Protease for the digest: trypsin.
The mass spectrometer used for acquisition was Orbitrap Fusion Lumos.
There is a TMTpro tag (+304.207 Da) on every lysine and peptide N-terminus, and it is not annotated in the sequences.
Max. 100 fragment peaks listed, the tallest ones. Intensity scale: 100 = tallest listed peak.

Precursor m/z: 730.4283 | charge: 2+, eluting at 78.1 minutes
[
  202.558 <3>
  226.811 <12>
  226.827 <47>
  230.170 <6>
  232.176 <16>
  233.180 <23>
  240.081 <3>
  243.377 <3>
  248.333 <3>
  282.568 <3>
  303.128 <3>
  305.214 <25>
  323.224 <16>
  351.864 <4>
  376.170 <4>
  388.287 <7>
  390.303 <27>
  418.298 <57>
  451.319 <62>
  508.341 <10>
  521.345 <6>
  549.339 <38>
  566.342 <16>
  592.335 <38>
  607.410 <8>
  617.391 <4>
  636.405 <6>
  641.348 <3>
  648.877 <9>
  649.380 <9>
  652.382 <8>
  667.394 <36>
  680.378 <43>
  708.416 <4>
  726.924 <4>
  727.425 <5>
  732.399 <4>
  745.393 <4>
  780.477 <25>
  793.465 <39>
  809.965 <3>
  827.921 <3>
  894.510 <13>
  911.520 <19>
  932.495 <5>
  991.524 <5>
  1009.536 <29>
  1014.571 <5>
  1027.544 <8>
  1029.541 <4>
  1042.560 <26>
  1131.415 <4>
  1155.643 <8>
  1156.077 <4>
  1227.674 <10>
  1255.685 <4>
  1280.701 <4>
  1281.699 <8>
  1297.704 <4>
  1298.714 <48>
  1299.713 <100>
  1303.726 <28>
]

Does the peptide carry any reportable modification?
No modifications to list.

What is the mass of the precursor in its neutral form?
The m/z less the proton mass (1.00728), all multiplied by 2, is 1458.842 Da.

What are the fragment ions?
451.319 = y1, 566.342 = y2, 667.394 = y3, 780.477 = y4, 911.520 = y5, 1042.560 = y6, 418.298 = b1, 549.339 = b2, 680.378 = b3, 793.465 = b4, 894.510 = b5, 1009.536 = b6, 649.380 = y3-H2O, 991.524 = b6-H2O, 390.303 = a1, 521.345 = a2, 652.382 = a3, 376.170 = int. MML, 305.214 = tag ion

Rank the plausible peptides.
{"LMMLTDK": "very strong"}

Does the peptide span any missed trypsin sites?
None present.

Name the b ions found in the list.
b1, b2, b3, b4, b5 and b6.

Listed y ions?
y1, y2, y3, y4, y5 and y6.

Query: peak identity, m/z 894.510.
The annotation at m/z 894.510 is b5, which stands for the first 5 residues (LMMLT), charge 1+.